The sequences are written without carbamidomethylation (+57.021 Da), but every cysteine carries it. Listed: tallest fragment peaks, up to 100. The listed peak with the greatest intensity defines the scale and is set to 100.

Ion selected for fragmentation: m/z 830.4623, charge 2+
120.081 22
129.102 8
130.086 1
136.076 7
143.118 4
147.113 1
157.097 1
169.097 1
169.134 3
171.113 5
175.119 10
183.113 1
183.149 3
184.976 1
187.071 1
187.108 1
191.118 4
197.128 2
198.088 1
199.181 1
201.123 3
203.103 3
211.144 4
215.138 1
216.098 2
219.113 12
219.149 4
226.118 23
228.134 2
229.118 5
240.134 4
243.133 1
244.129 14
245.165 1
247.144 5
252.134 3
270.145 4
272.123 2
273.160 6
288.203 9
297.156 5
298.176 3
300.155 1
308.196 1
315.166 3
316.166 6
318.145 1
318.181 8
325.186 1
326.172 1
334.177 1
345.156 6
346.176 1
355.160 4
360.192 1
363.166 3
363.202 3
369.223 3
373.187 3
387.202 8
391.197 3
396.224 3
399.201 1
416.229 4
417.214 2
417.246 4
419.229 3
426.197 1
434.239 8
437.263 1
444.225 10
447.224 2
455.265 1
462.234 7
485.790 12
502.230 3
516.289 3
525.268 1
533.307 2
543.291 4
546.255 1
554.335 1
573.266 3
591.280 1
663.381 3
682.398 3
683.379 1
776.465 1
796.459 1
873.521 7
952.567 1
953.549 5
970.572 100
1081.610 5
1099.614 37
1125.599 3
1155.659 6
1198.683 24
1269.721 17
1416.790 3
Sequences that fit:
  GSVFAVEPPLFVELR - 0.99
PTMs: none
Elemental formula: C79H122N18O21
Calculated monoisotopic mass: 1658.9032 Da
Precursor error: +4.1 ppm
Intensity explained: 75%
Bond coverage: 11 of 14
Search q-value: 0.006
Protein match: Elongation factor P (efp, C7GF78)
Location: 118-132
Protein's organism: Roseburia intestinalis
Observed mass: 1658.910 Da
Fragment annotation: y1 = 175.119, y2 = 288.203, y3 = 417.246, y5 = 663.381, y6 = 776.465, y7 = 873.521, y7^2 = 437.263, y8 = 970.572, y8^2 = 485.790, y9 = 1099.614, y10 = 1198.683, y11 = 1269.721, y12 = 1416.790, b3 = 244.129, b4 = 391.197, b5 = 462.234, y8-18 = 952.567, y8-17 = 953.549, y9-18 = 1081.610, b3-18 = 226.118, b4-18 = 373.187, b5-18 = 444.225, b6-18 = 543.291, a4 = 363.202, a5 = 434.239, internal AV-28 = 143.118, internal SV-18 = 169.097, internal AV = 171.113, internal PL-28 = 183.149, internal SV = 187.108, internal FA-28 = 191.118, internal VE-28 = 201.123, internal PL = 211.144, internal EL-28 = 215.138, internal FA = 219.113, internal VF-28 = 219.149, internal VE = 229.118, internal EL = 243.133, internal VF = 247.144, internal AVE = 300.155, internal PPL = 308.196, internal SVF-18 = 316.166, internal VFA = 318.181, internal VEP = 326.172, internal SVF = 334.177, internal FAVE = 447.224, internal PPLF = 455.265, internal PPLFV = 554.335, internal PPLFVE = 683.379, immonium F = 120.081

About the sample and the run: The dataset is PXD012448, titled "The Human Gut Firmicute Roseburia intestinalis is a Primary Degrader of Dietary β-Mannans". The biological source of the sample is Roseburia intestinalis L1-82. The study asks how the gut Firmicute Roseburia intestinalis degrades dietary β-mannans. Cultures grown on YCFA with glucose or acetylated galactoglucomannan (AcGGM) as sole carbon source were compared by label-free proteomics of gel-fractionated proteins. Recorded for this sample: strain: L1-82; genome: PRJNA30005; medium: YCFA with 0.5% acetylated galactoglucomannan; time: mid-exponential phase. Proteolysis was carried out with trypsin. MS2 spectra: HCD, acquired on Q Exactive.